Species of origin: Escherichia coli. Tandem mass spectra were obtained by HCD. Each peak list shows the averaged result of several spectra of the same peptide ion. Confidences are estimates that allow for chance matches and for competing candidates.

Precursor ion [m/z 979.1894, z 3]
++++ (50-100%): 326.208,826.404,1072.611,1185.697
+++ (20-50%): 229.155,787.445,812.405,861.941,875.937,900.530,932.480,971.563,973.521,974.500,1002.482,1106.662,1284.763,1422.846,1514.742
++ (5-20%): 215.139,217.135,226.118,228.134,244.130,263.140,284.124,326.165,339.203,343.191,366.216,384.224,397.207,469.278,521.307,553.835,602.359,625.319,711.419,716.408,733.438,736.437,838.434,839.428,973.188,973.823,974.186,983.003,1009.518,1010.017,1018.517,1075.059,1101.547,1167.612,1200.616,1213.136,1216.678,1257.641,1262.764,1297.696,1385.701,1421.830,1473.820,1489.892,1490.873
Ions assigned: 602.359 is y6; 716.408 is y7 +N; 787.445 is y8 +A; 900.530 is y9 +L; 971.563 is y10 +A; 1072.611 is y11 +T; 1185.697 is y12 +L; 1284.763 is y13 +V; 1421.830 is y14 +H; 711.419 is y14++; 343.191 is b2 +WR; 1002.482 is b8; 1101.547 is b9 +V; 1200.616 is b10 +V; 1257.641 is b11 +G; 1385.701 is b12 +Q; 1514.742 is b13 +E; 826.404 is b14++ +H; 875.937 is b15++ +V; 932.480 is b16++ +L; 983.003 is b17++ +T; 1018.517 is b18++ +A; 1075.059 is b19++ +L; 1167.612 is b21++ +AN; 326.165 is b2-NH3; 974.500 is b17-NH3++; 1009.518 is b18-H2O++; 1010.017 is b18-NH3++; 973.188 is p-H2O+++; 973.521 is p-NH3+++; 215.139 is int. LT; 226.118 is int. PQ; 384.224 is int. VVGQ; 1422.846 is y14 13C
Suggested sequence: WRPQTFADVVGQEHVLTALANGLSLGR
Assignment confidence: 99%
Chemical formula: C131H207N39O38
Calculated monoisotopic mass: 2934.5464 Da
Explained intensity: 61%
Protein: DNA polymerase III subunit tau (dnaX, P06710)